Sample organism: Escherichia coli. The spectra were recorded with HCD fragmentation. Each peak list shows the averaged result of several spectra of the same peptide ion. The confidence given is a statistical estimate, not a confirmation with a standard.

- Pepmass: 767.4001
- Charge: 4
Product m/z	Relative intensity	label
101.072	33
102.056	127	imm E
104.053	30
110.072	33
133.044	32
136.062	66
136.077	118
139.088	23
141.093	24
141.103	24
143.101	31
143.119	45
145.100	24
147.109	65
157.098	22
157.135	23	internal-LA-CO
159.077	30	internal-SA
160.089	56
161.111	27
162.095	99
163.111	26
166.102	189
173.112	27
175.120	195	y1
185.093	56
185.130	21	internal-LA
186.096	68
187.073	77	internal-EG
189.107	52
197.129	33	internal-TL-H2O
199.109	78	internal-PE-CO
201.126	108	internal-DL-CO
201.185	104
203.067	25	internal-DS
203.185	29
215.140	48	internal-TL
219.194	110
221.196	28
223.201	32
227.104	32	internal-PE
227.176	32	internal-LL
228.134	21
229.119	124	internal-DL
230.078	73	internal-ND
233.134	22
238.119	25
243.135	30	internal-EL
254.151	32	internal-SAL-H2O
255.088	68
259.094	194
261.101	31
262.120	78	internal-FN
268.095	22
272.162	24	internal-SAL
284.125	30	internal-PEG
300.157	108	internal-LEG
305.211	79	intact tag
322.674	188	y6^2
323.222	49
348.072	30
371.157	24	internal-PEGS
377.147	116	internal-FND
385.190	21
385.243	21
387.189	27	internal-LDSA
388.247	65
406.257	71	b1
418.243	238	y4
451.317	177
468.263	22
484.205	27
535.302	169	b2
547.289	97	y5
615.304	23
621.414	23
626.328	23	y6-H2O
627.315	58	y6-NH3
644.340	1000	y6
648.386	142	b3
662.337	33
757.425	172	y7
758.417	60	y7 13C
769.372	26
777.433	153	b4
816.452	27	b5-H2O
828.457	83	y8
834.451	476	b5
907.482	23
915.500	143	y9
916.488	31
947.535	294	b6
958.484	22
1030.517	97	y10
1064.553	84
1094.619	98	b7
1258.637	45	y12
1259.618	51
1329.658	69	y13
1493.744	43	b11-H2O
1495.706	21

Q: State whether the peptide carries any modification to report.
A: Yes, it bears an iTRAQ 8-plex tag on the N-terminus.

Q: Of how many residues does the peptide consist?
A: Peptide length = 26 residues.

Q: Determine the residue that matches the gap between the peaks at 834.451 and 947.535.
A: The two peaks differ by 113.084; this matches leucine or isoleucine (L/I), residue mass 113.084.

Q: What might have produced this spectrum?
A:
1) [iTRAQ8plex]-TELEGIFNDSTLLADLDSALPEGSVR [99%]

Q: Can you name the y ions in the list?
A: y1, y4, y5, y6, y7, y8, y9, y10, y12 and y13.